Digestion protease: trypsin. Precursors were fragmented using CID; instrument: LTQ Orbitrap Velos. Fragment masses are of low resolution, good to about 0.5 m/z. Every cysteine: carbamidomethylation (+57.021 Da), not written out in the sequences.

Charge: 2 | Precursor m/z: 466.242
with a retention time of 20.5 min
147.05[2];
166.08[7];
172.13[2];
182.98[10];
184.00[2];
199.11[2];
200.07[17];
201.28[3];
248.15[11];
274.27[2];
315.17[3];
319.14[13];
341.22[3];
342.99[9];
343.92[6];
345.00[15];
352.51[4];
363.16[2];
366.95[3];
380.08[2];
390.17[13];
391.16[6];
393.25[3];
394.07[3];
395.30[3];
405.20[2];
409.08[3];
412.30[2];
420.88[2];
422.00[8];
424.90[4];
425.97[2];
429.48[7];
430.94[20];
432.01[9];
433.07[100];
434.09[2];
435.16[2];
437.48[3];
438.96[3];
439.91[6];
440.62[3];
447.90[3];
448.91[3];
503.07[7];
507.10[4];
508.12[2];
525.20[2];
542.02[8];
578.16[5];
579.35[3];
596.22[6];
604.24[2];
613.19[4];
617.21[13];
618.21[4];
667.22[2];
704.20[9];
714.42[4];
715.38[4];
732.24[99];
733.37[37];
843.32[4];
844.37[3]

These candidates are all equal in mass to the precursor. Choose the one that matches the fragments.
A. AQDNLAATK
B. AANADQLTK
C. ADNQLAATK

Option A. b and y ion matches: 14 for A, 5 for B and 9 for C.

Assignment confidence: confident
Assigned peaks: 732.24 = y7 | 733.37 = y7 13C | 430.94 = y8(2+) | 200.07 = b2 | 617.21 = y6 | 390.17 = y4 | 319.14 = y3 | 248.15 = y2 | 182.98 = b2-NH3 | 596.22 = b6-NH3 | 618.21 = y6 13C | 613.19 = b6 | 843.32 = y8-NH3 | 315.17 = b3 | 844.37 = y8-NH3 13C | 525.20 = b5-NH3 | 172.13 = a2 | 667.22 = b7-NH3 | 147.05 = y1